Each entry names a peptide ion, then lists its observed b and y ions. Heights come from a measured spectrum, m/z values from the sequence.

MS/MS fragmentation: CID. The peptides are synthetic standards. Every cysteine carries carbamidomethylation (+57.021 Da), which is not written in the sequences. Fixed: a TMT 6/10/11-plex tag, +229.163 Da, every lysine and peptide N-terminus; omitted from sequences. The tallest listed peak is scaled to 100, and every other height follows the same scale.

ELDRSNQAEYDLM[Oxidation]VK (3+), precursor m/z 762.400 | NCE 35
#1 376.2757 <13> y_1
#2 475.3441 <13> y_2
#3 587.3238 <20> b_3
#4 622.3796 <7> y_3
#5 636.8227 <20> b_9++
#6 671.3497 <20> y_9++
#7 718.3544 <13> b_10++
#8 735.4636 <67> y_4
#9 743.4249 <7> b_4
#10 775.8679 <100> b_11++
#11 832.4099 <27> b_12++
#12 850.4905 <20> y_5
#13 905.9276 <13> b_13++
#14 955.4618 <13> b_14++
#15 963.9933 <7> y_14++
#16 1013.5539 <7> y_6

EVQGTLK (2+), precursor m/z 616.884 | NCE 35
#1 359.2128 <100> b_1
#2 376.2757 <89> y_1
#3 388.2474 <2> y_5++
#4 458.2812 <62> b_2
#5 489.3598 <32> y_2
#6 586.3398 <84> b_3
#7 590.4075 <28> y_3
#8 643.3613 <19> b_4
#9 647.4290 <93> y_4
#10 744.4089 <27> b_5
#11 775.4875 <58> y_5
#12 857.4930 <30> b_6
#13 874.5559 <88> y_6

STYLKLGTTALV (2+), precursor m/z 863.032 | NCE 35
#1 317.2022 <1> b_1
#2 418.2499 <2> b_2
#3 581.3132 <4> b_3
#4 582.8733 <9> b_6++
#5 611.3840 <5> b_7++
#6 661.9078 <18> b_8++
#7 674.4083 <2> y_7
#8 694.3973 <6> b_4
#9 704.9343 <2> y_11++
#10 712.4317 <35> b_9++
#11 747.9503 <100> b_10++
#12 804.4922 <72> b_11++
#13 1031.6663 <5> y_8
#14 1051.6552 <5> b_5
#15 1144.7502 <5> y_9
#16 1164.7393 <4> b_6
#17 1221.7607 <2> b_7
#18 1307.8136 <2> y_10
#19 1322.8083 <1> b_8
#20 1408.8613 <2> y_11